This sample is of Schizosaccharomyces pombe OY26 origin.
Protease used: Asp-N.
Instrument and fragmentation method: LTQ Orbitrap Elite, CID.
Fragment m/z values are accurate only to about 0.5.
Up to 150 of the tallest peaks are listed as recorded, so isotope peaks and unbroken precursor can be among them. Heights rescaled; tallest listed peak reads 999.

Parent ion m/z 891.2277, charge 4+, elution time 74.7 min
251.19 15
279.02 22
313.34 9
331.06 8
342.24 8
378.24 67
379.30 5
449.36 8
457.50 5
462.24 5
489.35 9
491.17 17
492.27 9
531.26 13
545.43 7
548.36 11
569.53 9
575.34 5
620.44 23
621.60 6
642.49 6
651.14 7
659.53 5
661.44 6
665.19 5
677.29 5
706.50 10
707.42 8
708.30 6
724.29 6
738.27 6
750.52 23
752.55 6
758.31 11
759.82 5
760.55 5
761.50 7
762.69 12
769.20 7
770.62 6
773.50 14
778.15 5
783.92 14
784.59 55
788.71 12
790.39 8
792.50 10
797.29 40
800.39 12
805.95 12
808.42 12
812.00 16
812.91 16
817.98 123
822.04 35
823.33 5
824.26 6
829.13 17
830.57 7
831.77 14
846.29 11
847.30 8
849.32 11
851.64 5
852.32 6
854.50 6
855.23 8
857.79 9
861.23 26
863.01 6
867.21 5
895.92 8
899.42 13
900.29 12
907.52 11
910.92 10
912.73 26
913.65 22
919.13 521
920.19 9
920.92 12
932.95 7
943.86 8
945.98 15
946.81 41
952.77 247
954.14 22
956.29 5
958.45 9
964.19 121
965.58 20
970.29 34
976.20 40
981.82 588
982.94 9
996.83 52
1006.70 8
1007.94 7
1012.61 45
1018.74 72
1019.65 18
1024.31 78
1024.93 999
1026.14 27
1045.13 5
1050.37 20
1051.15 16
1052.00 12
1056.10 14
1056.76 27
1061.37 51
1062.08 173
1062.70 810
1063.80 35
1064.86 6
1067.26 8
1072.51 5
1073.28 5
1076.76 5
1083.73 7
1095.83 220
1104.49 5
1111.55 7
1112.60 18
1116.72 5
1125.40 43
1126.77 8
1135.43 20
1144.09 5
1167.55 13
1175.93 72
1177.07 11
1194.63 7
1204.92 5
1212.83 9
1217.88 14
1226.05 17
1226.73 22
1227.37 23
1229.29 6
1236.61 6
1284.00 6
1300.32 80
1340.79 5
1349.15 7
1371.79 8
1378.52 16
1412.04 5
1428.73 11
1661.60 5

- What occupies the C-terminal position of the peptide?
  Lysine [K].

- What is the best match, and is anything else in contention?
  DYVIESTGVFTTQETASAHLKGGAKRVIISAPSK
Estimated confidence: secure, 99%
Lower-ranked matches: n/a

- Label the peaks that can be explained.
  279.02 → b2
750.52 → y22^3+
797.29 → y8-NH3
817.98 → y24^3+
822.04 → b24^3+
919.13 → y27^3+
952.77 → y28^3+
964.19 → b9
970.29 → y9
981.82 → y29^3+
996.83 → y20^2+
1024.93 → b29^3+ or y30^3+
1062.70 → y31^3+
1125.40 → y22^2+
1175.93 → y23^2+

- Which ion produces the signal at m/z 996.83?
  The peak at m/z 996.83 belongs to y20^2+, i.e. the last 20 residues (TASAHLKGGAKRVIISAPSK), charge 2+.

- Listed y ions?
  y9, y20, y22, y23, y24, y27, y28, y29 and y31.